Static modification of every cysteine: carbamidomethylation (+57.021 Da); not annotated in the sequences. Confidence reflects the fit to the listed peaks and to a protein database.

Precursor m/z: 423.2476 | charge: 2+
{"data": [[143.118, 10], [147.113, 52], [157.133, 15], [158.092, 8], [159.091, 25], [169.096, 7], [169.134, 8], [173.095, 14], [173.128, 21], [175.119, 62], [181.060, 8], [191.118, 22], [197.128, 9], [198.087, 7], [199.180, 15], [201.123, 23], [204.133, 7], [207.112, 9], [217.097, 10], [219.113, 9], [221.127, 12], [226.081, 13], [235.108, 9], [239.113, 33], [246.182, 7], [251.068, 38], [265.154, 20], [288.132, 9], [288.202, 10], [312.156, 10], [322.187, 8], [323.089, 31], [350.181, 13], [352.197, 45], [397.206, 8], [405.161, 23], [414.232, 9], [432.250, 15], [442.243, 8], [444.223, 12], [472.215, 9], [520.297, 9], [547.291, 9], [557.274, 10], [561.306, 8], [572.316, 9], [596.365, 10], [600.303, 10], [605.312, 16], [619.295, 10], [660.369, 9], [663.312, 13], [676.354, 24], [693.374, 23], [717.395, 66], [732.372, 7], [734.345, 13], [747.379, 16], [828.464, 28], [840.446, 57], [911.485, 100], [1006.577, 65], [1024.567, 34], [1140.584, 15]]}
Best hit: KGLDWVK 99%
Monoisotopic mass: 844.4807 Da | Mass error: -0.0 ppm | Share of listed intensity explained: 17% | Cleavages seen: 6 of 6 | Protein match: DNA repair nuclease/redox regulator APEX1 (APEX1, P27695)
Peak assignments: 717.395 = y6, 147.113 = y1, 159.091 = W immonium, 600.303 = b5, 414.232 = b4, 547.291 = y4, 660.369 = y5, 572.316 = a5, 397.206 = b4-NH3, 246.182 = y2, 169.096 = b2-NH3

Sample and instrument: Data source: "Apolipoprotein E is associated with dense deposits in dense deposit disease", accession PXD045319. Sample organism: Homo sapiens. The sample: material: laser-microdissected glomeruli (FFPE kidney biopsy); clinical group: C3 glomerulonephritis. The proteins underwent trypsin digestion.